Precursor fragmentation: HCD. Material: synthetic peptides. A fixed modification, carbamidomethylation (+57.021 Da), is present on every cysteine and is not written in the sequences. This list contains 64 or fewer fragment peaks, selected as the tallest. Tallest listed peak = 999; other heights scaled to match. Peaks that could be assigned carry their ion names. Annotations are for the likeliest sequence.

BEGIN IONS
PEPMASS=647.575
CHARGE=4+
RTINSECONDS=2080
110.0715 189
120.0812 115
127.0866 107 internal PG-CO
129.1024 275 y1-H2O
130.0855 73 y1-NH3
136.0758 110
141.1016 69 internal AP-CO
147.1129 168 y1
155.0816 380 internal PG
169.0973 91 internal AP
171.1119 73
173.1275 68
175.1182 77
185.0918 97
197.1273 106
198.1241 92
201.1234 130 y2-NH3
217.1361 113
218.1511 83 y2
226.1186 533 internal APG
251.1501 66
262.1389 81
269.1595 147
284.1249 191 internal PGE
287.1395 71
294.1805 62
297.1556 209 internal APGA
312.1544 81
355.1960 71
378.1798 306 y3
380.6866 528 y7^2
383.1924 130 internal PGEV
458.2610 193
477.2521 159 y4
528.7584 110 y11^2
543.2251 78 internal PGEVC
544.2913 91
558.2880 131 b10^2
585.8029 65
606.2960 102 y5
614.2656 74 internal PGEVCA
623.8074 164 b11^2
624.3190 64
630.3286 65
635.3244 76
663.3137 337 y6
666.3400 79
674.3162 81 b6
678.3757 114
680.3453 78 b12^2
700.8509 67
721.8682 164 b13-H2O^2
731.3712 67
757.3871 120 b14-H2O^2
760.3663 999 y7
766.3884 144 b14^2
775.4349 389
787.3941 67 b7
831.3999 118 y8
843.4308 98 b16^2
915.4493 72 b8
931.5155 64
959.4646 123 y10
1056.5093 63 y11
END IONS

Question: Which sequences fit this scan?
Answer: GRDCGKIQSLMLTAPGAAPGEVCAK
Probability correct: 0.99
Other contenders: none in contention

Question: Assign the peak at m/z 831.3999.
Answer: m/z: 831.3999 | Ion: y8 | Description: the last 8 residues (APGEVCAK), charge 1+